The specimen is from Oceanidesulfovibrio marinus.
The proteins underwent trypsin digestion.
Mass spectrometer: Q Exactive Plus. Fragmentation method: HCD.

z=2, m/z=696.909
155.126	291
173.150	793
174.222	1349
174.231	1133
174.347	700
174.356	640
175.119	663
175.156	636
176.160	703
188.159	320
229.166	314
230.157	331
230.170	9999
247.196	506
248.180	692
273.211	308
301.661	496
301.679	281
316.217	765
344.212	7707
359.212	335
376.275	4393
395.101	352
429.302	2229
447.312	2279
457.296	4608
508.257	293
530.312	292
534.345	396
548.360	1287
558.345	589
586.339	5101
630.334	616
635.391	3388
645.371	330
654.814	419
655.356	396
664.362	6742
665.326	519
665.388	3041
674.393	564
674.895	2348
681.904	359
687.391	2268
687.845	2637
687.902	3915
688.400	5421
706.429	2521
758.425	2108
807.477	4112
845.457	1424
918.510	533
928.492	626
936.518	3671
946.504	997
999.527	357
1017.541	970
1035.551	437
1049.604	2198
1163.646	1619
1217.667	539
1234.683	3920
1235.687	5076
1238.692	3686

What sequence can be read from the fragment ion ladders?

The uncharged mass of the precursor at m/z 696.909 (2+) is 1391.803 Da.

y ladder, starting at 19.018 for water plus a proton, read from the C-terminus:
y1 376.275: +357.257 = K(+229.16)
y2 447.312: +71.037 = A
y3 548.360: +101.048 = T
y4 635.391: +87.031 = S
y5 706.429: +71.038 = A
y6 807.477: +101.048 = T
y7 936.518: +129.041 = E
y8 1049.604: +113.086 = L/I
Mass difference, last y ion to MH+: 343.21 = N with the terminal +229.16

We read the b series from the N-terminus, starting from a proton (1.007):
b1 344.212: +343.205 = N with the terminal +229.16
b2 457.296: +113.084 = L/I
b3 586.339: +129.043 = E
b4 687.391: +101.052 = T
b5 758.425: +71.034 = A
b6 845.457: +87.032 = S
b7 946.504: +101.047 = T
b8 1017.541: +71.037 = A
From the last b ion to the whole peptide (MH+ - H2O): 357.26 = K(+229.16)

Match = (tmt)-NIETASTAK(tmt), mass (calc.) = 1391.803 Da. The masses do not tell L from I, so that choice is not read from the ladders.

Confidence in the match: 99%
Ions assigned: 230.170 cleaved tag, 316.217 a1, 344.212 b1, 376.275 y1, 429.302 a2, 447.312 y2, 457.296 b2, 548.360 y3, 558.345 a3, 586.339 b3, 635.391 y4, 687.391 b4, 687.902 parent-H2O++, 688.400 parent-NH3++, 706.429 y5, 758.425 b5, 807.477 y6, 845.457 b6, 918.510 y7-H2O, 928.492 b7-H2O, 936.518 y7, 946.504 b7, 999.527 b8-H2O, 1017.541 b8, 1049.604 y8